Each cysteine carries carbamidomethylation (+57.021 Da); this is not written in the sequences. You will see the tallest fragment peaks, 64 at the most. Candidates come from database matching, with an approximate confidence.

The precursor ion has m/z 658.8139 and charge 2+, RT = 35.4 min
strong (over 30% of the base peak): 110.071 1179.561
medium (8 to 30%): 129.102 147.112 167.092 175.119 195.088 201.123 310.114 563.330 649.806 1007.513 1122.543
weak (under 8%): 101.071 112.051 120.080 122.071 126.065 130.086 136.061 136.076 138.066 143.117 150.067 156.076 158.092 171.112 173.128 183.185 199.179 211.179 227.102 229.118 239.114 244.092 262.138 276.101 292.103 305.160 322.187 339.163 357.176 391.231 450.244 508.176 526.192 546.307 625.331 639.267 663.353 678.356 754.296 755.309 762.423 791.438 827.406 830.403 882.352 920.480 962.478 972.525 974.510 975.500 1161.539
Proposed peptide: HGDSEIDQLFR - confident
Modified residues: none
Mass error: -1.8 ppm
Bonds covered: 10 of 10
Source protein: Cyclin-dependent kinase 1 (CDK1, P06493)
Protein positions: 205-215
Species: Homo sapiens
Observed mass: 1315.613 Da
Stretches of unproven order: none
Fragment assignments:
101.071	imm. Q
110.071	imm. H
120.080	imm. F
158.092	y1-17
167.092	a2
175.119	y1
195.088	b2
201.123	int(ID-28)
229.118	int(ID)
244.092	int(DQ)
292.103	b3-18
305.160	y2-17
310.114	b3
322.187	y2
357.176	int(IDQ)
508.176	b5-18
526.192	b5
546.307	y4-17
563.330	y4
639.267	b6
649.806	p-18^2
678.356	y5
754.296	b7
791.438	y6
882.352	b8
920.480	y7
1007.513	y8
1122.543	y9
1161.539	y10-18
1179.561	y10

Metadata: Taxonomy: Homo sapiens. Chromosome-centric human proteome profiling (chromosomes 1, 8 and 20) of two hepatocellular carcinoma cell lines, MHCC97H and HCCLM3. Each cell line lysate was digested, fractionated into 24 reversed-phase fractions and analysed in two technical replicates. Experimental condition: run type: fraction series; strain: HCCLM3; material: cells; health: hepatocellular carcinoma; method: Q Exactive, data-dependent LC-MS/MS. The fragmentation method was HCD.